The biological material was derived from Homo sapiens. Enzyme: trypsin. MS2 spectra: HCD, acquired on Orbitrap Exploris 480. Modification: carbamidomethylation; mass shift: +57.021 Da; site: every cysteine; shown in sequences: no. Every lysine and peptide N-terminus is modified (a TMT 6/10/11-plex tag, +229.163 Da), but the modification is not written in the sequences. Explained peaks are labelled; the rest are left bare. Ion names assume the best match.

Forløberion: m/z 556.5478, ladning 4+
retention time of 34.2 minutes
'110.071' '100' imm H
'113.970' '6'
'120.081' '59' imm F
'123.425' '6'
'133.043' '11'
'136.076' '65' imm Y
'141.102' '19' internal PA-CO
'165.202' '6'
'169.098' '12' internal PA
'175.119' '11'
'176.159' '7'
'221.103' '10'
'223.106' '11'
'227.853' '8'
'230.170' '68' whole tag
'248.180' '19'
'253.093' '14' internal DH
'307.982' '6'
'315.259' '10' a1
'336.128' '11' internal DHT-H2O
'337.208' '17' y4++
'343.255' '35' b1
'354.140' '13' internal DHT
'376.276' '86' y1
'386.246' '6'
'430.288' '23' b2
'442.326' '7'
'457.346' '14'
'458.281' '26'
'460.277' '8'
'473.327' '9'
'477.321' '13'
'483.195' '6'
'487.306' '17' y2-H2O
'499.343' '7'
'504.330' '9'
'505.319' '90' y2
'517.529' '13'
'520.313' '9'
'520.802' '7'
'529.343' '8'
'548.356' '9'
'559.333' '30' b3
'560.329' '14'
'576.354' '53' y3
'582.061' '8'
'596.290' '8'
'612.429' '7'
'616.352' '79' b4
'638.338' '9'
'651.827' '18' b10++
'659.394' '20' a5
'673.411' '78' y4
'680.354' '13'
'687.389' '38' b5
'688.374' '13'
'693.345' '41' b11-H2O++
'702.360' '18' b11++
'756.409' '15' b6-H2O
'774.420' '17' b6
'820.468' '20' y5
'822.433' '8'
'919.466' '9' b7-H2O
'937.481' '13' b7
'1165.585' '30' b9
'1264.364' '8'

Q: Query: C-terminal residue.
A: The residue is lysine (K).

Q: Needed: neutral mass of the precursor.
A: Taking the proton mass 1.00728 off the m/z and then multiplying by 4 gives 2222.162 Da.

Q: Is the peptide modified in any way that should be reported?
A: No, none to report.

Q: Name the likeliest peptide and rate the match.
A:
1. LSEGASYLDHTFPAEK (0.99)